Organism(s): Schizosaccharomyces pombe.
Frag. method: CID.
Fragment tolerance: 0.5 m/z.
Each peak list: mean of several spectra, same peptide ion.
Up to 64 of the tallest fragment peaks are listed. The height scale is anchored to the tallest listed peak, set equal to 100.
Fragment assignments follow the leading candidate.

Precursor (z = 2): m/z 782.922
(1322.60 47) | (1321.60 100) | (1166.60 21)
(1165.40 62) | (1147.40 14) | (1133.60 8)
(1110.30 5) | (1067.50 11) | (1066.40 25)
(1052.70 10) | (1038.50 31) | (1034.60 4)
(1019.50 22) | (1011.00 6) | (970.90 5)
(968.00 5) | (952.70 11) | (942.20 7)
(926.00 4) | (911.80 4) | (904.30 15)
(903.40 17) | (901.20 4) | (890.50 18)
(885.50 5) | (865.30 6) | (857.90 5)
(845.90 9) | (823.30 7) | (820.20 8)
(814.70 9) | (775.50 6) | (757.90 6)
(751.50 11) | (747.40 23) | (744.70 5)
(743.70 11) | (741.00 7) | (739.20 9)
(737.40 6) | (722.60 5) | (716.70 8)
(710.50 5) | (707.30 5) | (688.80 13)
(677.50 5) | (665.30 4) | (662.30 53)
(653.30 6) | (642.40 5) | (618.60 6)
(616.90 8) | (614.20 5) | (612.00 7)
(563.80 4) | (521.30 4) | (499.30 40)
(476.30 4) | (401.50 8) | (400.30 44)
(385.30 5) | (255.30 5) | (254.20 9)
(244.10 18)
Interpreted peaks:
m/z 244.10: y2 +PQ
m/z 400.30: y3 +R
m/z 499.30: y4 +V
m/z 662.30: y5 +Y
m/z 775.50: y6 +L
m/z 890.50: y7 +D
m/z 1019.50: y8 +E
m/z 903.40: b8
m/z 1066.40: b9 +Y
m/z 1165.40: b10 +V
m/z 1321.60: b11 +R
m/z 885.50: b8-H2O
m/z 1147.40: b10-H2O
m/z 1067.50: b9 13C
m/z 1166.60: b10 13C
m/z 1322.60: b11 13C
Likeliest peptide: VGIYLEDLYVRPQ
Estimated confidence: 99%
Modifications: none; Calculated mass: 1563.8297 Da; Explained intensity: 58%; Bond coverage: 7 of 12; Species: Schizosaccharomyces pombe; Order not fixed by the main ion series: V1-L5, P12-Q13